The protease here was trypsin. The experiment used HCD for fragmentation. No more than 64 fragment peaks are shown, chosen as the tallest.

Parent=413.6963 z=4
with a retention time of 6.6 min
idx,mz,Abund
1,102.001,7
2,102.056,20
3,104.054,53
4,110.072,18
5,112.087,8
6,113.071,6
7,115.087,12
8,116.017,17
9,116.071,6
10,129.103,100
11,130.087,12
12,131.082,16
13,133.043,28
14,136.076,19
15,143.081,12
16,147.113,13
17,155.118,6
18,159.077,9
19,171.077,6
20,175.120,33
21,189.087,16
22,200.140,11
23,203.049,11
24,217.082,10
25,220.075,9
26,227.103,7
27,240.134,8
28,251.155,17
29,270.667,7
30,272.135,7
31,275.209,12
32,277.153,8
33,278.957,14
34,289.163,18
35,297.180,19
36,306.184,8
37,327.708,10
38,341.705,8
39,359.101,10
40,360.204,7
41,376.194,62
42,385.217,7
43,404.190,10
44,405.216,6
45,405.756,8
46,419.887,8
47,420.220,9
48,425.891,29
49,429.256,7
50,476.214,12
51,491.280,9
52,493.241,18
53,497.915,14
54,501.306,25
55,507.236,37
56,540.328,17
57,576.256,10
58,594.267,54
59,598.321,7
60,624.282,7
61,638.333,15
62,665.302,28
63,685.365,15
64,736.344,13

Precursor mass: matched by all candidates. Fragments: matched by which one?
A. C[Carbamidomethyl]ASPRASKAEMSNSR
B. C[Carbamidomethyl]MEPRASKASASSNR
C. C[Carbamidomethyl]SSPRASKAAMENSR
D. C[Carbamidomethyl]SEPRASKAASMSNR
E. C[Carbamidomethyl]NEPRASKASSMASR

D
Count the b and y ions that match: 4 for A, 4 for B, 3 for C, 10 for D and 2 for E.

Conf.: 99%
Identified fragments: 175.120 [y1]; 289.163 [y2]; 376.194 [y3]; 507.236 [y4]; 594.267 [y5]; 665.302 [y6]; 736.344 [y7]; 638.333 [y12 2+]; 425.891 [y12 3+]; 497.915 [y14 3+]; 272.135 [y2-NH3]; 576.256 [y5-H2O]; 359.101 [b3-H2O]; 133.043 [a1]; 220.075 [a2]; 115.087 [AA-CO internal]; 131.082 [AS-CO internal]; 143.081 [AA internal]; 159.077 [AS internal]; 189.087 [SE-CO internal]; 200.140 [KA internal]; 217.082 [SE internal]; 227.103 [EP internal]; 540.328 [PRASK internal]; 102.056 [immonium E]; 104.054 [immonium M]; 112.087 [immonium R-NH3]